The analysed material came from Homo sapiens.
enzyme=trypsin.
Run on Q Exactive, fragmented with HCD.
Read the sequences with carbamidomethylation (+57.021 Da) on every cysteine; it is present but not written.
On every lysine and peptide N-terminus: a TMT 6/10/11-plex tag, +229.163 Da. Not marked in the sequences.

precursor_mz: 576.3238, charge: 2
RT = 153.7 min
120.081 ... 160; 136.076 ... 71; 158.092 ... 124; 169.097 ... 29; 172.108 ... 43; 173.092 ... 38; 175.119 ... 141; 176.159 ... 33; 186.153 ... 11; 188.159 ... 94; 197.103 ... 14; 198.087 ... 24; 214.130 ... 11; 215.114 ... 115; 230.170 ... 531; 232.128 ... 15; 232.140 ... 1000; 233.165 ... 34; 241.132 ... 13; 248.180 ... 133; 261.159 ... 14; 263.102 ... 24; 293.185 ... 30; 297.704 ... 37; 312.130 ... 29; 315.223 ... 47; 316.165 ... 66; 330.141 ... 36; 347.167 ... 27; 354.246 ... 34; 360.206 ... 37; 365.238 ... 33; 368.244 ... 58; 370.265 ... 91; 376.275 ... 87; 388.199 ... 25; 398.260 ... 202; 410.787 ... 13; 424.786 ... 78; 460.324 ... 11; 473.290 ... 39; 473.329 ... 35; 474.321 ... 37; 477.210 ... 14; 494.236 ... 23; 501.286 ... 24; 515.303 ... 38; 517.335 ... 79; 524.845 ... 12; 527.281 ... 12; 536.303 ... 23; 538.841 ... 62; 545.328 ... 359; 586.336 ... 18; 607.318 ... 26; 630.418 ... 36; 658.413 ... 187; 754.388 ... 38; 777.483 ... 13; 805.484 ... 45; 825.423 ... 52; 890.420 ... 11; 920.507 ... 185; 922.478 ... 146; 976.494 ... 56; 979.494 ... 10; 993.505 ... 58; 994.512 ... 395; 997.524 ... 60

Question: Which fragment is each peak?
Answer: [(120.081, "imm(F)"), (158.092, "y1-17"), (175.119, "y1"), (214.130, "y2-18"), (215.114, "y2-17"), (230.170, "whole tag"), (232.140, "y2"), (233.165, "internal-FI-28"), (261.159, "internal-FI"), (263.102, "internal-FD"), (330.141, "y3-17"), (347.167, "y3"), (370.265, "a2"), (398.260, "b2"), (477.210, "y4-17"), (494.236, "y4"), (517.335, "a3"), (545.328, "b3"), (607.318, "y5"), (630.418, "a4"), (658.413, "b4"), (754.388, "y6"), (777.483, "a5"), (805.484, "b5"), (825.423, "y7"), (920.507, "b6")]

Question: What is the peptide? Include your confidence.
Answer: PAFIFDGR [99%]

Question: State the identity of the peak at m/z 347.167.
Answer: At m/z 347.167: y3, corresponding to the last 3 residues (DGR), charge 1+.

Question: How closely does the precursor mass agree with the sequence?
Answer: -0.6 ppm, based on a calculated m/z of 576.3242.